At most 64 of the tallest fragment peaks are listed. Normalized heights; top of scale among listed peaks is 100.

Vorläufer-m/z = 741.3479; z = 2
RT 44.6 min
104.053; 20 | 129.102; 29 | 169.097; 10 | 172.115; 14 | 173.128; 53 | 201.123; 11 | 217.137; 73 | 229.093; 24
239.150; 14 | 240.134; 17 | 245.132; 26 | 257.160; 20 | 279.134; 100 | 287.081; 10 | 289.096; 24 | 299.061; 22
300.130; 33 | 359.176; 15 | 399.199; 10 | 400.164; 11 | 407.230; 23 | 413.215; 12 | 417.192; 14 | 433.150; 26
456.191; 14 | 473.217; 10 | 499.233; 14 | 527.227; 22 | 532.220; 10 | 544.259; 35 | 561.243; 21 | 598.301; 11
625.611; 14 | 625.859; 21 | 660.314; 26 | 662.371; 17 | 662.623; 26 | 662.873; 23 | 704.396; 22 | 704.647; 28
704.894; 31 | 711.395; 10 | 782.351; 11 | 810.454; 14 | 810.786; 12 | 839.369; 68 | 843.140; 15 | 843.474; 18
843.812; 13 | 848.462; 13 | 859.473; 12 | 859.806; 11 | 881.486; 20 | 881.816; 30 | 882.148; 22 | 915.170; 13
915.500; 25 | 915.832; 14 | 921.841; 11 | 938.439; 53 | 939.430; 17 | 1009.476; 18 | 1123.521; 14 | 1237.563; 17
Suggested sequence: MLNNAVGSC(+57.02)QKPY
Confidence: very strong
Competing matches: -
Modifications: carbamidomethylation on C9 | Monoisotopic mass: 1480.6803 Da | Share of listed intensity explained: 44% | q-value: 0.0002 | Species: Homo sapiens
Peak assignments:
| m/z | ion |
|---|---|
| 104.05 | imm. M |
| 217.14 | a2 |
| 245.13 | b2 |
| 279.13 | y2 |
| 300.13 | internal NNA |
| 359.18 | b3 |
| 399.20 | internal NNAV |
| 407.23 | y3 |
| 413.22 | internal LNNA |
| 417.19 | internal C(+57.02)QK |
| 433.15 | internal GSC(+57.02)Q |
| 456.19 | b4-NH3 |
| 473.22 | b4 |
| 527.23 | b5-NH3 |
| 544.26 | b5 |
| 782.35 | y6 |
| 839.37 | y7 |
| 938.44 | y8 |
| 1009.48 | y9 |
| 1123.52 | y10 |
| 1237.56 | y11 |

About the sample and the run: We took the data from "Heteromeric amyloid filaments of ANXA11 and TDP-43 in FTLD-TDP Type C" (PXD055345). The origin of the sample is Homo sapiens. The sample: material: prefrontal cortex, sarkosyl-insoluble filament extract; clinical group: FTLD-TDP type C; extract: sarkosyl-insoluble, chymotrypsin digest; fraction: 4. Enzymatic digestion was performed using chymotrypsin. Instrument: Q Exactive Plus, HCD.